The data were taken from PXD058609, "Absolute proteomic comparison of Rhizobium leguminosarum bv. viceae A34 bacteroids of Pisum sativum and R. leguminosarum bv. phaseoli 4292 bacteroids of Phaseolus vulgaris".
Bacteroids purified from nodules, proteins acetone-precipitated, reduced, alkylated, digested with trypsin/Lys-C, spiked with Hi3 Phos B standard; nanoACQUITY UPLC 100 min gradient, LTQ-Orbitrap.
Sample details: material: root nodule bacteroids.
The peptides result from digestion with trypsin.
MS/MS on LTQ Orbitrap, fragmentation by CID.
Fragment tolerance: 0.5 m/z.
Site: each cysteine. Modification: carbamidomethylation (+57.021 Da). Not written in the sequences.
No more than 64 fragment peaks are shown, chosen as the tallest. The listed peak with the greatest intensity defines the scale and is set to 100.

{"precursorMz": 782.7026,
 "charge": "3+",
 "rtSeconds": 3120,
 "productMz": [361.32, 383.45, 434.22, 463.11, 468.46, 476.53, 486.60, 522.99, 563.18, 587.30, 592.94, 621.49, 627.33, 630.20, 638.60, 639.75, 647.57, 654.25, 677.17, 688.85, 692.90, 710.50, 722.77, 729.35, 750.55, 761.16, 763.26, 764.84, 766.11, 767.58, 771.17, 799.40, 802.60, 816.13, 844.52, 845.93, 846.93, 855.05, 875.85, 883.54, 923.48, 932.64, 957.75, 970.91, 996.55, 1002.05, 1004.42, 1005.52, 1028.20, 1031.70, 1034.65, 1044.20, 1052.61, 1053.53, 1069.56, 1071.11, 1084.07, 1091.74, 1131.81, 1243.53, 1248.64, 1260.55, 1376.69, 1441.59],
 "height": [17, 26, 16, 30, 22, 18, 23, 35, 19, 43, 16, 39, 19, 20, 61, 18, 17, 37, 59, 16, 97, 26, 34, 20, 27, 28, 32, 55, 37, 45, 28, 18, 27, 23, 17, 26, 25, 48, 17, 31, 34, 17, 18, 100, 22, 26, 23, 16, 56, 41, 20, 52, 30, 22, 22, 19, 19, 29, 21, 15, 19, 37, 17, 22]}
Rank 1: LKPEEYQGGTSSVSNMGM(+15.99)MGVK (prob. 0.80) / LKPEEYQGGTSSVSNMGMM(+15.99)GVK (prob. 0.15)
Too few site-determining ions to place the modification firmly.
Precursor neutral mass: 2345.086 Da
Interpreted peaks (first sequence): y6 (638.60), y8 (883.54), y9 (970.91), y10 (1069.56), y17++ (875.85), b4 (468.46), b16++ (855.05), b21-H2O++ (1091.74)